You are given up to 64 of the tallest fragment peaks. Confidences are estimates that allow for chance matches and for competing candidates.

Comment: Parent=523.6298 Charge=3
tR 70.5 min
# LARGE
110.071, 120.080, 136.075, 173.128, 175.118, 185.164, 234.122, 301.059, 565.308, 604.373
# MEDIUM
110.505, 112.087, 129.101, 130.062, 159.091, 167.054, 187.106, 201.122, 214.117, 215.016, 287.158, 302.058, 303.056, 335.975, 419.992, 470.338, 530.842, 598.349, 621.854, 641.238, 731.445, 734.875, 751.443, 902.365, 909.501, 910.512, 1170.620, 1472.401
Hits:
#1 VSLVNFGTFTISKR (prob. 0.90)
Modified residues: none | Formula: C72H117N19O20 | Precursor mass error: -3.0 ppm | Share of listed intensity explained: 26% | Bond coverage: 6 of 13
Explained peaks: y1 +R 175.118; y5 604.373; y6 +F 751.443; y8 +GT 909.501; y10 +NF 1170.620; b2 +VS 187.106; R-17 immonium 112.087; F immonium 120.080; y8 isotope 910.512

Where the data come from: Sampled organism(s): Nitrospira moscoviensis. Sample details: run type: fraction series; strain: M-1; genome: NZ_CP011801.1; material: cells; medium: NOB mineral salts medium with nitrite; setting: membrane bioreactor, steady state; extract: soluble protein fraction, high pH reversed-phase fractionated; fraction: high pH fraction 7. Proteolytic enzyme: trypsin. MS instrument: Q Exactive.